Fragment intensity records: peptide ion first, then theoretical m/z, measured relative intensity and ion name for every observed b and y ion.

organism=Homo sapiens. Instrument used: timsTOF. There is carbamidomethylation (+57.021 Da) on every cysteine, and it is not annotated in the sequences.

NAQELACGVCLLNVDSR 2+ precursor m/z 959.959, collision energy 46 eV
[377.1779, 67.4] <y3>
[443.1885, 54.6] <b4>
[556.2725, 60.4] <b5>
[590.2892, 65.1] <y5>
[627.3097, 58.2] <b6>
[703.3734, 70.9] <y6>
[787.3403, 24.4] <b7>
[816.4574, 43.0] <y7>
[943.4302, 100.0] <b9>
[976.4880, 64.0] <y8>
[1075.5564, 54.6] <y9>
[1132.5779, 79.1] <y10>
[1216.5449, 41.9] <b11>
[1363.6456, 44.2] <y12>
[1605.7723, 22.1] <y14>

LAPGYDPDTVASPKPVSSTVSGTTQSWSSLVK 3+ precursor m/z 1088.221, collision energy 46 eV
[502.2660, 35.6] <b5>
[925.9783, 64.4] <y18 2+>
[1029.4888, 81.6] <b10>
[1035.5231, 75.9] <b21 2+>
[1038.5522, 100.0] <y20 2+>
[1100.5259, 78.2] <b11>
[1117.5868, 85.1] <y22 2+>
[1193.6161, 41.4] <y11>
[1217.6448, 66.7] <y24 2+>
[1280.6481, 51.7] <y12>
[1323.6847, 91.9] <y26 2+>

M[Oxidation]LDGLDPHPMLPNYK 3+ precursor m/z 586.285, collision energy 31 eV
[376.1537, 46.5] <b3>
[424.2191, 27.5] <y3>
[500.2577, 100.0] <y8 2+>
[521.2719, 67.6] <y4>
[546.2592, 30.3] <b5>
[548.7841, 97.2] <y9 2+>
[606.2975, 57.8] <y10 2+>
[634.3559, 40.8] <y5>
[661.2861, 30.3] <b6>
[662.8395, 14.8] <y11 2+>
[691.3503, 42.3] <y12 2+>
[748.8638, 32.4] <y13 2+>
[765.3964, 57.8] <y6>
[805.4058, 57.0] <y14 2+>
[862.4492, 39.4] <y7>
[1096.5608, 38.0] <y9>

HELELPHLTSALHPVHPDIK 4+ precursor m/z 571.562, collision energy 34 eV
[267.1088, 71.7] <b2>
[380.1928, 56.5] <b3>
[471.7614, 63.0] <y8 2+>
[485.2613, 44.2] <b8 2+>
[509.2354, 100.0] <b4>
[535.7851, 65.2] <b9 2+>
[579.3011, 26.1] <b10 2+>
[609.3355, 59.4] <y5>
[622.3195, 24.6] <b5>
[671.3617, 67.4] <b12 2+>
[708.4039, 20.3] <y6>
[719.3723, 86.2] <b6>
[739.8912, 68.1] <b13 2+>
[805.4567, 66.7] <y7>
[831.4597, 39.8] <y15 2+>
[856.4312, 24.6] <b7>